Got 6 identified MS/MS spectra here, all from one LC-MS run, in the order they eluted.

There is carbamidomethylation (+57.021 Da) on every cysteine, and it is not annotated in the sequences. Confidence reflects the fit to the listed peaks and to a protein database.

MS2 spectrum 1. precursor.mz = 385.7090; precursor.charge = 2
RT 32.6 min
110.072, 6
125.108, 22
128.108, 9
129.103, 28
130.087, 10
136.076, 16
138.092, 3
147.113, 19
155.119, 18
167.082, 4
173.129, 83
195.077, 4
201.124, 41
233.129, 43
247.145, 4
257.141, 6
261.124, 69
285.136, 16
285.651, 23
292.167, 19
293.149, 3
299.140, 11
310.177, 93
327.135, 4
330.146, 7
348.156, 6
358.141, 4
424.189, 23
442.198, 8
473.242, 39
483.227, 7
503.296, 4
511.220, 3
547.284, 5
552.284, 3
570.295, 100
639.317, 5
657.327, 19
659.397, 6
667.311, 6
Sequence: LSPYYK
Probability: 0.99
Modified residues: none | Error: +3.1 ppm | Source protein: Cytoplasmic dynein 1 heavy chain 1 (DYNC1H1, Q14204) | Organism: Homo sapiens | Order not shown by the fragments: none
Ion assignments:
- 147.113: y1
- 310.177: y2
- 473.242: y3
- 570.295: y4
- 285.651: y4(2+)
- 657.327: y5
- 201.124: b2
- 129.103: y1-18
- 130.087: y1-17
- 292.167: y2-18
- 293.149: y2-17
- 552.284: y4-18
- 639.317: y5-18
- 173.129: a2
- 233.129: internal-PY-28
- 261.124: internal-PY
- 299.140: internal-YY-28
- 327.135: internal-YY
- 330.146: internal-SPY-18
- 348.156: internal-SPY
- 424.189: internal-PYY
- 511.220: internal-SPYY
- 136.076: immonium Y

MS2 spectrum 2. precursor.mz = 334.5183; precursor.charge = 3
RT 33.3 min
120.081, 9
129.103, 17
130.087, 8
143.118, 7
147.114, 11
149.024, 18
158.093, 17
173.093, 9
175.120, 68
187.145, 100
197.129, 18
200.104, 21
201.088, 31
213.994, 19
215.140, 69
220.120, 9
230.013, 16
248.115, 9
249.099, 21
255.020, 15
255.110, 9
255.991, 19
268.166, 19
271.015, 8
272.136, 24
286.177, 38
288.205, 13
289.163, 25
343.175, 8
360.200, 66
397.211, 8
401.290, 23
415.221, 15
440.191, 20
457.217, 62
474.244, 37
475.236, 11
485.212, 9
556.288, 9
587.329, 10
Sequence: TLAEINANR
Probability: 0.99
Modified residues: none | Error: +2.9 ppm | Source protein: Cytoplasmic dynein 1 intermediate chain 2 (DYNC1I2, Q13409) | Organism: Homo sapiens | Order not shown by the fragments: T1-L2
Ion assignments:
- 175.120: y1
- 289.163: y2
- 360.200: y3
- 474.244: y4
- 587.329: y5
- 215.140: b2
- 286.177: b3
- 415.221: b4
- 158.093: y1-17
- 272.136: y2-17
- 343.175: y3-17
- 457.217: y4-17
- 197.129: b2-18
- 268.166: b3-18
- 397.211: b4-18
- 187.145: a2
- 173.093: internal-AE-28
- 201.088: internal-AE

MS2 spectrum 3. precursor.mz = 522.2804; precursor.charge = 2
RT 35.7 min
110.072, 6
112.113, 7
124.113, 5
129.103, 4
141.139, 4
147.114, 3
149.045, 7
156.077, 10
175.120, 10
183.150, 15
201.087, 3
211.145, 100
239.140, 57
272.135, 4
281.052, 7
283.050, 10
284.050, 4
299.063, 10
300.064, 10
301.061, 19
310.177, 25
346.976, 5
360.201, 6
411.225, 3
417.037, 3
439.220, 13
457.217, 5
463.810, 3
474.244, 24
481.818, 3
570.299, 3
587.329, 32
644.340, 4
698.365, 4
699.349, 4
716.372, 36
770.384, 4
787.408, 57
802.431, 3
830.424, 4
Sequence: (+42.01)-TLAEINANR
Probability: 0.99
Modified residues: acetylation on the N-terminus | Error: +5.3 ppm | Source protein: Cytoplasmic dynein 1 intermediate chain 2 (DYNC1I2, Q13409) | Organism: Homo sapiens | Order not shown by the fragments: T1-L2, A7-N8
Ion assignments:
- 175.120: y1
- 360.201: y3
- 474.244: y4
- 587.329: y5
- 716.372: y6
- 787.408: y7
- 272.135: y2-17
- 457.217: y4-17
- 570.299: y5-17
- 698.365: y6-18
- 699.349: y6-17
- 770.384: y7-17
- 239.140: b2-18
- 310.177: b3-18
- 439.220: b4-18
- 201.087: internal-AE

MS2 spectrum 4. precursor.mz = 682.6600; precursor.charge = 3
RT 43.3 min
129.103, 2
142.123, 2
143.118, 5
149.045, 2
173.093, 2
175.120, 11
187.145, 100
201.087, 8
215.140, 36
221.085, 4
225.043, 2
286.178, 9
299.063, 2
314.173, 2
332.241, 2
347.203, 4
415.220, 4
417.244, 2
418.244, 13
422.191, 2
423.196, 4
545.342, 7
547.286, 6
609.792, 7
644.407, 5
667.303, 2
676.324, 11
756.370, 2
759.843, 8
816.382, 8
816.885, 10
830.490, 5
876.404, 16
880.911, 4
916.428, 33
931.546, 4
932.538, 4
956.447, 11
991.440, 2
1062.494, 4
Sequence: TLAEINAN(+0.98)RADAEEEAATR
Probability: 0.85
Modified residues: deamidation on N8 | Error: -3.9 ppm | Source protein: Cytoplasmic dynein 1 intermediate chain 2 (DYNC1I2, Q13409) | Organism: Homo sapiens | Order not shown by the fragments: T1-L2, N6-A7, R9-A10, A12-E13, A17-T18
Ion assignments:
- 175.120: y1
- 347.203: y3
- 418.244: y4
- 547.286: y5
- 676.324: y6
- 876.404: y8
- 991.440: y9
- 609.792: y11(2+)
- 667.303: y12(2+)
- 759.843: y14(2+)
- 816.382: y15(2+)
- 880.911: y16(2+)
- 916.428: y17(2+)
- 215.140: b2
- 286.178: b3
- 415.220: b4
- 187.145: a2
- 173.093: internal-AT
- 201.087: internal-AE
- 314.173: internal-LAE
- 816.885: y15(2+) M+1

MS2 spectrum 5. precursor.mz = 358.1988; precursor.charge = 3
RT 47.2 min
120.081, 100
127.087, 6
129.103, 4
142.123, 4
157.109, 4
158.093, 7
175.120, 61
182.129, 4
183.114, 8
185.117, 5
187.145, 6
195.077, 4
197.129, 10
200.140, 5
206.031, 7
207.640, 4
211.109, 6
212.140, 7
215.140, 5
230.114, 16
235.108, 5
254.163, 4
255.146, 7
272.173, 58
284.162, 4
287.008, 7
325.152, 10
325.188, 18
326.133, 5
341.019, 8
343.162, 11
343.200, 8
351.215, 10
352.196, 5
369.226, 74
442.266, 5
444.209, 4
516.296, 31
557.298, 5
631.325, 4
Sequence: ITQVDFPPR
Probability: 0.99
Modified residues: none | Error: +3.0 ppm | Source protein: Cytoplasmic dynein 1 intermediate chain 2 (DYNC1I2, Q13409) | Organism: Homo sapiens | Order not shown by the fragments: I1-T2
Ion assignments:
- 175.120: y1
- 272.173: y2
- 369.226: y3
- 185.117: y3(2+)
- 516.296: y4
- 631.325: y5
- 215.140: b2
- 343.200: b3
- 442.266: b4
- 557.298: b5
- 157.109: y1-18
- 158.093: y1-17
- 254.163: y2-18
- 255.146: y2-17
- 351.215: y3-18
- 197.129: b2-18
- 325.188: b3-18
- 187.145: a2
- 352.196: p-18(3+)
- 230.114: internal-TQ
- 343.162: internal-QVD
- 444.209: internal-TQVD
- 120.081: immonium F

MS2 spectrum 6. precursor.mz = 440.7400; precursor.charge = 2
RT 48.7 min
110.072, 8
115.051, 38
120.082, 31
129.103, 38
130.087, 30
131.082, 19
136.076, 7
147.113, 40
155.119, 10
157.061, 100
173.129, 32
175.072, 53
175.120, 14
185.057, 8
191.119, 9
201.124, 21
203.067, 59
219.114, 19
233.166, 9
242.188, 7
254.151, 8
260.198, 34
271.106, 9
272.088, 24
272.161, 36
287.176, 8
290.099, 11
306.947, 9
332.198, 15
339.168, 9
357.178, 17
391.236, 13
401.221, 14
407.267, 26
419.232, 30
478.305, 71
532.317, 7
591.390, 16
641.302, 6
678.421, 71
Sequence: SN(+0.98)SLAFIK
Probability: 0.90
Modified residues: deamidation on N2 | Error: -5.4 ppm | Source protein: Cytoplasmic dynein 1 heavy chain 1 (DYNC1H1, Q14204) | Organism: Homo sapiens | Order not shown by the fragments: S1-N2
Ion assignments:
- 147.113: y1
- 260.198: y2
- 407.267: y3
- 478.305: y4
- 591.390: y5
- 678.421: y6
- 203.067: b2
- 290.099: b3
- 129.103: y1-18
- 130.087: y1-17
- 242.188: y2-18
- 185.057: b2-18
- 272.088: b3-18
- 175.072: a2
- 173.129: internal-SL-28
- 191.119: internal-AF-28
- 201.124: internal-SL
- 219.114: internal-AF
- 254.151: internal-SLA-18
- 272.161: internal-SLA
- 332.198: internal-LAF
- 419.232: internal-SLAF
- 120.082: immonium F

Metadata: Sample origin: Homo sapiens. The proteins were cleaved with trypsin. For these spectra the fragmentation method was HCD.